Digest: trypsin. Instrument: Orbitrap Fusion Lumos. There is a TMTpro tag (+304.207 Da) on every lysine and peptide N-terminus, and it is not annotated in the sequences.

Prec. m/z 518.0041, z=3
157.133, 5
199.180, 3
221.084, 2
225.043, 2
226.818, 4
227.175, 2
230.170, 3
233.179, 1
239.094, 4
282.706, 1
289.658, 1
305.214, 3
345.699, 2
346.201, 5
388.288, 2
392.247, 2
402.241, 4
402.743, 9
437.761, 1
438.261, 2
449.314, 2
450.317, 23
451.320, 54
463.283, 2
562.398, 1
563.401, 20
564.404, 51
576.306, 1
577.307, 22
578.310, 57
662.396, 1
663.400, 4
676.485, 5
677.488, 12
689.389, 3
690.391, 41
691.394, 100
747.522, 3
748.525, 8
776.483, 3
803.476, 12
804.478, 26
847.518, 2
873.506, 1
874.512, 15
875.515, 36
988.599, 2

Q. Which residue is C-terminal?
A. Lysine, symbol K.

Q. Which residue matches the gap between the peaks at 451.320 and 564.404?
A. Between the peaks lies a gap of 113.084, matching leucine or isoleucine (L/I), for which the residue mass is 113.084.

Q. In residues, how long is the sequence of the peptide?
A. The peptide is 9 residues long.

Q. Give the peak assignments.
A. y1 451.320, y2 564.404, y2++ 282.706, y3 677.488, y4 748.525, b1 392.247, b2 463.283, b3 578.310, b4 691.394, b5 804.478, b6 875.515, b7 988.599, a4 663.400, a5 776.483, a6 847.518, internal LL-CO 199.180, internal LL 227.175, intact tag 305.214

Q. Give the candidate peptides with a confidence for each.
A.
- SADLLAILK [99%]